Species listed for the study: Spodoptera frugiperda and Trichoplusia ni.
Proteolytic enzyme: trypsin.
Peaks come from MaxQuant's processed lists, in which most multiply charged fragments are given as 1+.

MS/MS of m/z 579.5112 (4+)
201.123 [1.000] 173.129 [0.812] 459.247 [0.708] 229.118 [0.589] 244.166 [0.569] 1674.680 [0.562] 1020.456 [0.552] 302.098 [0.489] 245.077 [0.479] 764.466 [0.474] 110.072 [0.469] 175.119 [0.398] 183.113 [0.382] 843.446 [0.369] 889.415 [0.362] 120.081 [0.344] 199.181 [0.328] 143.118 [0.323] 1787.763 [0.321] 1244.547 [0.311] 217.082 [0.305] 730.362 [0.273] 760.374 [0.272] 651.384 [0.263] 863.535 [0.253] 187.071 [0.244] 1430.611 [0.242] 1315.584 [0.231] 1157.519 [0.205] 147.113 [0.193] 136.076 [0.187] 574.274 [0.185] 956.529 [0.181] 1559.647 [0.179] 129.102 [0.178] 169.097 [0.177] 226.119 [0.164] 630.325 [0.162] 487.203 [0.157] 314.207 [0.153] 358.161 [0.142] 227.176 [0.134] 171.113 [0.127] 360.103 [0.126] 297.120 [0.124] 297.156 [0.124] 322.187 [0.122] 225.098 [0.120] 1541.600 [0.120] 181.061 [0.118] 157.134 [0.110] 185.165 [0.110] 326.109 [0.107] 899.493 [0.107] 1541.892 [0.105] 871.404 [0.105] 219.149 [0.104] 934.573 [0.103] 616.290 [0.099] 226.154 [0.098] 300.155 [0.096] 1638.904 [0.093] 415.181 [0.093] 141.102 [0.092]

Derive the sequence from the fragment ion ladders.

Precursor record: m/z 579.5112 | charge 4+ | neutral mass 2314.016 Da.

The y ladder begins at 19.018 (water plus a proton) and is read from the C-terminus:
y1 175.119: +156.101 = R
y2 322.187: +147.068 = F
y3 459.247: +137.060 = H
y4 574.274: +115.027 = D
y6 760.374: +186.100 = possibly S + V
y7 889.415: +129.041 = E
y8 1020.456: +131.041 = M
y9 1157.519: +137.063 = H
y10 1244.547: +87.028 = S
y11 1315.584: +71.037 = A
y12 1430.611: +115.027 = D
y13 1559.647: +129.036 = E
y14 1674.680: +115.033 = D
y15 1787.763: +113.083 = L/I
Last y ion to whole peptide (MH+): 527.26 = an unresolved gap

Stepping through the b ions from the N-terminus, beginning from a proton (1.007):
b2 229.118: +228.111 = possibly D + L/I, or E + V, or M + P
b3 358.161: +129.043 = E
b4 415.181: +57.020 = G

Joining the ladders at b 415.181 and y 1787.763: 113.09 = L/I

So far the sequence reads [228.111]EGLLDEDASHME[186.100]DHFR, with masses in place of the unread parts. Any L could be I.

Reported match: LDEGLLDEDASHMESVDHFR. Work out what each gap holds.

- LD: calculated 228.111, observed 228.111
- SV: calculated 186.100, observed 186.100
Its calculated mass is 2314.017 Da, and the precursor gives 2314.016.

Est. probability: 99%
Peaks accounted for: 201.123 a2, 459.247 y3, 229.118 b2, 1674.680 y14, 1020.456 y8, 302.098 internal DEG, 245.077 internal DE, 110.072 imm(H), 175.119 y1, 889.415 y7, 120.081 imm(F), 199.181 internal LL-CO, 143.118 internal GL-CO, 1787.763 y15, 1244.547 y10, 217.082 internal ES, 760.374 y6, 187.071 internal EG, 1430.611 y12, 1315.584 y11, 1157.519 y9, 574.274 y4, 1559.647 y13, 358.161 b3, 227.176 internal LL, 171.113 internal GL, 360.103 internal DED, 322.187 y2, 225.098 internal SH, 871.404 y7-H2O, 300.155 internal EGL, 415.181 b4